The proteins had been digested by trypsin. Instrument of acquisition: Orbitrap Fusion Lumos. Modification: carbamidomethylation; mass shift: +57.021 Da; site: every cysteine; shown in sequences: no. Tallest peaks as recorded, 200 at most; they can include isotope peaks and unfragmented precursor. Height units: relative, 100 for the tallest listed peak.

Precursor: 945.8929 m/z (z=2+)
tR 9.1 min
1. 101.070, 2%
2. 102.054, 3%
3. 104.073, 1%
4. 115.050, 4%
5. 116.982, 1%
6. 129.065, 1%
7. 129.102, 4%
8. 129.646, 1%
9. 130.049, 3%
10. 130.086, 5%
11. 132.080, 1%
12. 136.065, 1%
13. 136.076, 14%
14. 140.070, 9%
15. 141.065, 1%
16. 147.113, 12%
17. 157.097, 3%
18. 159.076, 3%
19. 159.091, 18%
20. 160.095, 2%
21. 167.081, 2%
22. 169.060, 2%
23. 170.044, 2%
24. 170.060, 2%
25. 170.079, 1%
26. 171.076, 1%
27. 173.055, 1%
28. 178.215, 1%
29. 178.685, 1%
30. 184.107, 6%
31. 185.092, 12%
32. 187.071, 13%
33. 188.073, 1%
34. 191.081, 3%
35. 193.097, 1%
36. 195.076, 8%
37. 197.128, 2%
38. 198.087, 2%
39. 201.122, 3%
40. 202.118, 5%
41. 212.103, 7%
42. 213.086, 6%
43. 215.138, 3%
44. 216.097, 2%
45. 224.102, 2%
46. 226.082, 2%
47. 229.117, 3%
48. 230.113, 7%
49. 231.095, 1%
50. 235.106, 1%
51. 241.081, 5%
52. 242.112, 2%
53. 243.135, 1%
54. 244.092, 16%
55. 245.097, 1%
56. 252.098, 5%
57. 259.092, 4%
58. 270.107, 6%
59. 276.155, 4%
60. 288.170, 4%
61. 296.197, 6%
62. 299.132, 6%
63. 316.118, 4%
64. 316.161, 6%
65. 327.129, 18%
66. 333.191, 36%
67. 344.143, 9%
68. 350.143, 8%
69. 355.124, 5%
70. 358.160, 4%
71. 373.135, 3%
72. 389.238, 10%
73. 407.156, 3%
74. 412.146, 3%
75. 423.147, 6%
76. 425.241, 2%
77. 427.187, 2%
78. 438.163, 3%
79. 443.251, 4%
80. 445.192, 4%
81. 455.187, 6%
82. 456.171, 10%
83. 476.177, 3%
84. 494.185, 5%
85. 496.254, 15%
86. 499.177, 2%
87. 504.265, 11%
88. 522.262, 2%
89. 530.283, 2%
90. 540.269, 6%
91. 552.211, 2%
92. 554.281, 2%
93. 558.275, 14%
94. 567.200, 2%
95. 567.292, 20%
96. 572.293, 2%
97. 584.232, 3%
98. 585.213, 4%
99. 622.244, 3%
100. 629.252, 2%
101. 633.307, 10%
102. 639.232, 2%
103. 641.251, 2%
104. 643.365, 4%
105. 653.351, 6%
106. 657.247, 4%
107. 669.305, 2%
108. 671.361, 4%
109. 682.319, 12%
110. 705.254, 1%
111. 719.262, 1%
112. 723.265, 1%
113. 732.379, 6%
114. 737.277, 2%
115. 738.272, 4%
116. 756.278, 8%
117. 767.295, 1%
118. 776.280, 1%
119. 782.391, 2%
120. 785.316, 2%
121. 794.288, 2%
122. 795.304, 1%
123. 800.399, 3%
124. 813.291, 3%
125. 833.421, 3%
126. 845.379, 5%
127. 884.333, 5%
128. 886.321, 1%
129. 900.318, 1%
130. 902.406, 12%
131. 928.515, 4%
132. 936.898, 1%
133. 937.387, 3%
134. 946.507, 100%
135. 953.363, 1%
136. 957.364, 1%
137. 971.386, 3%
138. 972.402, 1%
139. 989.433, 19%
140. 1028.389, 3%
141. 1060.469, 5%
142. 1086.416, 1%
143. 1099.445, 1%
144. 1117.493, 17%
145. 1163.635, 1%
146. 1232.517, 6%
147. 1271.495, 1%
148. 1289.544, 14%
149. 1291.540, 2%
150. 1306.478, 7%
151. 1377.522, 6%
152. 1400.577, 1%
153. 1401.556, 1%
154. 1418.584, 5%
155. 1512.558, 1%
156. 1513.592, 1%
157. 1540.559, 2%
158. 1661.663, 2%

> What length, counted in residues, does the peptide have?
Length: 18 residues.

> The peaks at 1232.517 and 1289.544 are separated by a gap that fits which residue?
The spacing of 57.027 matches glycine (G), whose residue mass is 57.021.

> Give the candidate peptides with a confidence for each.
{"QTGGEEGDGASGYDAYWK": "99%"}

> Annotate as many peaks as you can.
  101.070 a1+
  102.054 imm. E
  115.050 int GG
  129.065 int GA
  129.102 y1-H2O+
  130.086 y1-NH3+
  136.076 imm. Y
  141.065 int TG-H2O
  147.113 y1+
  159.076 int TG
  159.091 imm. W
  160.095 imm. W isotope
  169.060 int GE-H2O
  173.055 int GD
  187.071 int GE
  188.073 int GE isotope
  198.087 int TGG-H2O
  202.118 a2+
  212.103 b2-H2O+
  213.086 b2-NH3+
  216.097 int TGG
  226.082 int GGE-H2O
  230.113 b2+
  231.095 int EE-CO
  235.106 int AY
  241.081 int EE-H2O
  244.092 int GGE
  245.097 int GGE isotope
  259.092 int EE
  270.107 b3-NH3+
  316.161 y2-NH3+
  327.129 b4-NH3+
  333.191 y2+
  373.135 int GGEE
  407.156 int GYDA
  423.147 int SGYD
  455.187 b5-H2O+
  456.171 b5-NH3+
  496.254 y3+
  567.292 y4+
  584.232 b6-H2O+
  585.213 b6-NH3+
  641.251 b7-H2O+
  682.319 y5+
  756.278 b8-H2O+
  845.379 y6+
  884.333 b10-H2O+
  902.406 y7+
  972.402 y8-NH3+
  989.433 y8+
  1028.389 b12-H2O+
  1060.469 y9+
  1117.493 y10+
  1232.517 y11+
  1289.544 y12+
  1306.478 b14-H2O+
  1377.522 b15-H2O+
  1400.577 y13-H2O+
  1401.556 y13-NH3+
  1418.584 y13+
  1661.663 y16+

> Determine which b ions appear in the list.
b2.

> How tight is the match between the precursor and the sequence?
The expected m/z is 945.8925, making the error +0.4 ppm.

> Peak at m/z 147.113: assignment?
At m/z 147.113 the ion is y1+, which denotes the last residue (K), charge 1+.

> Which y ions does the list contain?
y1, y2, y3, y4, y5, y6, y7, y8, y9, y10, y11, y12, y13 and y16.